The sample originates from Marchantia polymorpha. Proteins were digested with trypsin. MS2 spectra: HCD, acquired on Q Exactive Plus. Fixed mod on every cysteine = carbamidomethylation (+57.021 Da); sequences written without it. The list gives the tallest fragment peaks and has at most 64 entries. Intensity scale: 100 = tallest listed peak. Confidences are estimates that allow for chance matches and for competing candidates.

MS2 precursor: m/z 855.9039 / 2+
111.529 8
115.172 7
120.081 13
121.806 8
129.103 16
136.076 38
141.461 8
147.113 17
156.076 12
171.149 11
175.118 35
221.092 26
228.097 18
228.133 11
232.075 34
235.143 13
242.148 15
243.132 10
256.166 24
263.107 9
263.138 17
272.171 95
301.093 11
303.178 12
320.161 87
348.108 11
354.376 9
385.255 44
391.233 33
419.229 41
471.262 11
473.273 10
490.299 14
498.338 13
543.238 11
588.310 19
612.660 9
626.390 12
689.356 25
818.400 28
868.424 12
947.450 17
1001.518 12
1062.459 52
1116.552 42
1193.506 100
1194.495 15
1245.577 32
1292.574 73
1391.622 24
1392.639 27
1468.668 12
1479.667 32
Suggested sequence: YGVVVMDEETGEVQR, 99%
Mods: none
Calculated monoisotopic mass: 1709.7931 Da
Error: +0.1 ppm
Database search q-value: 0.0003
From protein: mannose-1-phosphate guanylyltransferase (AXG93_4893s1040, A0A176WHS8)
Marked peaks: [(136.08, "Y immonium"), (175.12, "y1"), (221.09, "b2"), (228.13, "internal-VQ"), (256.17, "internal-GVV"), (303.18, "y2"), (320.16, "b3"), (391.23, "a4"), (419.23, "b4"), (588.31, "y5"), (689.36, "y6"), (818.40, "y7"), (947.45, "y8"), (1062.46, "y9"), (1193.51, "y10"), (1292.57, "y11")]